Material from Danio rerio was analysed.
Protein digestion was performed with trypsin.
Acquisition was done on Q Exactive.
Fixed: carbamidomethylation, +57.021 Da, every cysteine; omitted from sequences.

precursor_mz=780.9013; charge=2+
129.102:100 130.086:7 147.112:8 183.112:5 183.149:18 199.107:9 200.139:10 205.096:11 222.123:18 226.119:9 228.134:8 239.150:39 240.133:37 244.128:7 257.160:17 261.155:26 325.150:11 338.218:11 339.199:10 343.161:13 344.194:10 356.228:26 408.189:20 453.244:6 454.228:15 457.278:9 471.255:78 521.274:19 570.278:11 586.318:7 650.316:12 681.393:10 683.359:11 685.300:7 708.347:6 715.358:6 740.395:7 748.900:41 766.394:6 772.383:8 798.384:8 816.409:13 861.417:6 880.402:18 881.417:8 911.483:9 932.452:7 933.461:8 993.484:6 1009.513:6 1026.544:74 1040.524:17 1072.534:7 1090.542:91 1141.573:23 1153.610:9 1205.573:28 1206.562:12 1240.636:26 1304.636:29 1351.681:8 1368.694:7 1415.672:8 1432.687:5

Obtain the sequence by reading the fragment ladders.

Precursor at m/z 780.9013 and 2+, hence neutral mass 1559.788 Da.

y-ion ladder, read starting at the C-terminus, from H2O plus a proton (19.018):
y1 147.112: +128.094 = K
y2 261.155: +114.043 = N
y3 408.189: +147.034 = M(+15.99)
y4 521.274: +113.085 = L/I
y5 650.316: +129.042 = E
y7 880.402: +230.086 = maybe E + T; order not shown
y8 993.484: +113.082 = L/I
y9 1090.542: +97.058 = P
y10 1205.573: +115.031 = D
y11 1304.636: +99.063 = V
y12 1432.687: +128.051 = Q
Last y -> MH+ (whole peptide): 128.11 = K

b ions, from the N-terminus, starting at a proton (1.007):
b2 257.160: +256.153 = maybe K + Q; order not shown
b3 356.228: +99.068 = V
b4 471.255: +115.027 = D
b6 681.393: +210.138 = maybe L/I + P; order not shown
b8 911.483: +230.090 = maybe E + T, or M + V; order not shown
b9 1040.524: +129.041 = E
b10 1153.610: +113.086 = L/I
End of the b ladder to MH+ - H2O: 389.17 = a gap (residues unknown)

Combined: KQVDPL[230.090 Da]ELM(ox)NK. These steps give only the mass of each gap. Any L could be I.

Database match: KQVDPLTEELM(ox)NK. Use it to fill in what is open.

The gap of 230.090 is TE, calculated 230.090.
Total: 1559.787 Da calculated, 1559.788 Da from the precursor.

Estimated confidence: 0.99
Assigned peaks:
y1-H2O	129.102
y9	1090.542
b4	471.255
y9-CH4SO	1026.544
precursor-CH4SO^2	748.900
b2-H2O	239.150
b2-NH3	240.133
y11	1304.636
y10	1205.573
y11-CH4SO	1240.636
b3	356.228
y2	261.155
y10-CH4SO	1141.573
y3	408.189
y4	521.274
y7	880.402
b9	1040.524
b2	257.160
b4-NH3	454.228
internal QVD	343.161
y7-CH4SO	816.409
y5	650.316
b3-H2O	338.218
internal PLTEEL	683.359
internal PLTEE	570.278
b6	681.393
internal QV-CO	200.139
y3-CH4SO	344.194
b3-NH3	339.199
y4-CH4SO	457.278
b10	1153.610
b8	911.483
internal QV	228.134
precursor-NH3^2	772.383
y1	147.112
y12-NH3	1415.672
y5-CH4SO	586.318
y9-H2O	1072.534
y2-NH3	244.128
y12-CH4SO	1368.694
y1-NH3	130.086
y6-CH4SO	715.358
b4-H2O	453.244
y8	993.484
y12	1432.687